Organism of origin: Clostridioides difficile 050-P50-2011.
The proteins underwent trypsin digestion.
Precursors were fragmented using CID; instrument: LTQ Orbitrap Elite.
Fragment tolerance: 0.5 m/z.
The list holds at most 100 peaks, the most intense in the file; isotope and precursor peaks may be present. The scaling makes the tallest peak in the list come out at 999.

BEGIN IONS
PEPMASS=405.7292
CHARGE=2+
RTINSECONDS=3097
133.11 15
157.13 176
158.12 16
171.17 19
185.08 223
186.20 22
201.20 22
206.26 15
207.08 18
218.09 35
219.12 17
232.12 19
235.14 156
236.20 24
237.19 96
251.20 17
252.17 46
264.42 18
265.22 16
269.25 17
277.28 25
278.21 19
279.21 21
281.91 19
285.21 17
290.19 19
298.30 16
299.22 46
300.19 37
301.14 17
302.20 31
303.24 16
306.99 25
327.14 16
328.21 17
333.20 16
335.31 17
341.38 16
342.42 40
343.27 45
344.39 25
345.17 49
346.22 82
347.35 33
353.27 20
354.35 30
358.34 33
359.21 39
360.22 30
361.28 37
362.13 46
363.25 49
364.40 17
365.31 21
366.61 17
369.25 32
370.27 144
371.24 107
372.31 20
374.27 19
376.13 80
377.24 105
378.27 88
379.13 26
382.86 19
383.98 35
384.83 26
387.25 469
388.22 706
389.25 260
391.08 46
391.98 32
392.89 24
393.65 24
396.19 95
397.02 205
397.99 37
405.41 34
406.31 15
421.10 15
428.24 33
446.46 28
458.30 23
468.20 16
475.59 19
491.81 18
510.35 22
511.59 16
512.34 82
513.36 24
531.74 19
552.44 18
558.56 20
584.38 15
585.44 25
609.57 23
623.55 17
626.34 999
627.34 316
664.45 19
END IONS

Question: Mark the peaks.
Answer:
mz,ion
218.09,y2
365.31,y3
512.34,y4
626.34,y5
370.27,y6(2+)
185.08,b2
299.22,b3
428.24,b4-H2O
157.13,a2
397.02,p-H2O(2+)
513.36,y4 13C
627.34,y5 13C

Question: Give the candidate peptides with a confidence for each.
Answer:
1. AINFFAK	0.95

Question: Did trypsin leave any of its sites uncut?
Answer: The peptide contains none.

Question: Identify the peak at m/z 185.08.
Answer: You are looking at b2 at m/z 185.08, which corresponds to the first 2 residues (AI), charge 1+.

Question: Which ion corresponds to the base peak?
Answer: Identity of m/z 626.34: y5 - the last 5 residues (NFFAK), charge 1+.